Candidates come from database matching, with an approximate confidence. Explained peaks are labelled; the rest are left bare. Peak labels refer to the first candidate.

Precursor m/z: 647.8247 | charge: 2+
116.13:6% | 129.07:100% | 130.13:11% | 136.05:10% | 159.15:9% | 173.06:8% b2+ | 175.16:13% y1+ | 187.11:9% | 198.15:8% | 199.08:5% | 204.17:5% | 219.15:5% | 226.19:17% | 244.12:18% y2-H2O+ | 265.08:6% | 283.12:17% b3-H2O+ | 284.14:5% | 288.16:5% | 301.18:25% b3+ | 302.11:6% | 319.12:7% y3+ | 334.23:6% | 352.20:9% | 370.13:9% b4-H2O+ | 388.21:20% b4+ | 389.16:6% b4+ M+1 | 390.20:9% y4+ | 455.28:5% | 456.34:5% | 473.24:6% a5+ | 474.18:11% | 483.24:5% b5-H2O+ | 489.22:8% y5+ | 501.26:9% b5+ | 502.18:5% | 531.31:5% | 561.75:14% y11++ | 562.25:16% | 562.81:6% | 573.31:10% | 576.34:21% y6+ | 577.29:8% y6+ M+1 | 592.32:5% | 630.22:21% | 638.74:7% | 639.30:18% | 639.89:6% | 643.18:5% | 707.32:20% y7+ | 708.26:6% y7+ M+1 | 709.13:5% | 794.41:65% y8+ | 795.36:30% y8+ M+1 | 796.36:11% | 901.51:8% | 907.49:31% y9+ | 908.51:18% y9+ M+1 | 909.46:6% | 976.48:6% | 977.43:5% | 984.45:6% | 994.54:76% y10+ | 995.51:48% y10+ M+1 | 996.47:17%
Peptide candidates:
- GN(deam)KSISMSVAGSR (prob. 98%)
Modifications: deamidation on N2 | Calculated mass: 1293.6347 Da | Precursor mass error: +0.1 ppm | Explained intensity: 55% | Bond coverage: 10 of 12 | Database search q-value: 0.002 | Neutral mass: 1293.635 Da

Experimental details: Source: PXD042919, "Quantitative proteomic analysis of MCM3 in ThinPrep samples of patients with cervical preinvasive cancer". Origin (species): Homo sapiens. The sample: material: cervical cytology cells (ThinPrep liquid-based sample); method: Orbitrap Fusion Lumos, DDA. Protein cleavage by trypsin. Expect fragment mass errors of up to 0.5 m/z.